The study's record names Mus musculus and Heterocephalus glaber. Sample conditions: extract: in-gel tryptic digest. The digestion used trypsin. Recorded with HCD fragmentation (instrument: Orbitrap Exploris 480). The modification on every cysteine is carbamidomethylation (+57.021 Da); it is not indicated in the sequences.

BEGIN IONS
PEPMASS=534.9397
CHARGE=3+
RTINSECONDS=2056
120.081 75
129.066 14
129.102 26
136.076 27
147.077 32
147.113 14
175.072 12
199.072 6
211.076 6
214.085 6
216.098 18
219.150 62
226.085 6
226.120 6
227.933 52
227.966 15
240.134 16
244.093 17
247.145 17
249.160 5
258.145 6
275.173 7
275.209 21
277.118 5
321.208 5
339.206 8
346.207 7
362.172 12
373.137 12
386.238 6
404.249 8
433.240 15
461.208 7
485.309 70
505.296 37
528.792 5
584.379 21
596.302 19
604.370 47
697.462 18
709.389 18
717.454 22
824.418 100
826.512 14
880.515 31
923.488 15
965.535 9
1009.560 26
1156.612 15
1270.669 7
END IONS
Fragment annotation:
  120.08 immonium F
  129.10 y_1-H2O
  136.08 immonium Y
  147.08 a_2
  147.11 y_1
  175.07 b_2
  214.09 b_3-H2O
  275.21 y_2
  386.24 y_3-H2O
  404.25 y_3
  505.30 y_4
  604.37 y_5
  717.45 y_6
  880.52 y_7
  1009.56 y_8
  1156.61 y_9
  1270.67 y_10
Proposed sequence: SSGTNFEYIVTEKK 99%
Modifications: none
Theoretical neutral mass: 1601.7937 Da
Error: +2.2 ppm
Explained intensity: 40%
Backbone bonds with an ion: 11 of 13
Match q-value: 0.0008
Measured neutral mass: 1601.797 Da
Cleavage: one end was not made by the enzyme
Order not fixed by the main ion series: G3-T4